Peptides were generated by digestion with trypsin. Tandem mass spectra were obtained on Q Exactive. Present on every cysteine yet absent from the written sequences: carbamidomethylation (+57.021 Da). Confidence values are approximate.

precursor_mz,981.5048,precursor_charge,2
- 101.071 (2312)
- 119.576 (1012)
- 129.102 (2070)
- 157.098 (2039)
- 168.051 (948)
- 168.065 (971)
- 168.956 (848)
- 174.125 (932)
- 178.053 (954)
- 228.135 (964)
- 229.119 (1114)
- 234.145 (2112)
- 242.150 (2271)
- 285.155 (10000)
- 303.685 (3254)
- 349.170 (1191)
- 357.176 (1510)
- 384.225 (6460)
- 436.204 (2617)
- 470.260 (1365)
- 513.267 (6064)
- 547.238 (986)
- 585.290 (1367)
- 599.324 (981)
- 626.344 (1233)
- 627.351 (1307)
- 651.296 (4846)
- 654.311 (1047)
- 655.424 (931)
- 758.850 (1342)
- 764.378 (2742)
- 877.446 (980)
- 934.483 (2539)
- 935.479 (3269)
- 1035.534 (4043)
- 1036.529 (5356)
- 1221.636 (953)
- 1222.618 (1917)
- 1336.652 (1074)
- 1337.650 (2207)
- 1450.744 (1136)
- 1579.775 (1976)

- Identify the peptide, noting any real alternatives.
  1. (+43.01)-LQVELDSVTGLLSQSDSK, 90%

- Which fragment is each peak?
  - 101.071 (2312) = imm. Q
- 119.576 (1012) = none
- 129.102 (2070) = a1
- 157.098 (2039) = b1
- 168.051 (948) = none
- 168.065 (971) = none
- 168.956 (848) = none
- 174.125 (932) = none
- 178.053 (954) = none
- 228.135 (964) = internal-QV
- 229.119 (1114) = internal-VE
- 234.145 (2112) = y2
- 242.150 (2271) = none
- 285.155 (10000) = b2
- 303.685 (3254) = none
- 349.170 (1191) = y3
- 357.176 (1510) = internal-QVE
- 384.225 (6460) = b3
- 436.204 (2617) = y4
- 470.260 (1365) = internal-QVEL
- 513.267 (6064) = b4
- 547.238 (986) = y5-NH3
- 585.290 (1367) = none
- 599.324 (981) = none
- 626.344 (1233) = b5
- 627.351 (1307) = none
- 651.296 (4846) = y6
- 654.311 (1047) = none
- 655.424 (931) = none
- 758.850 (1342) = none
- 764.378 (2742) = y7
- 877.446 (980) = none
- 934.483 (2539) = y9
- 935.479 (3269) = none
- 1035.534 (4043) = y10
- 1036.529 (5356) = none
- 1221.636 (953) = y12
- 1222.618 (1917) = none
- 1336.652 (1074) = y13
- 1337.650 (2207) = none
- 1450.744 (1136) = none
- 1579.775 (1976) = none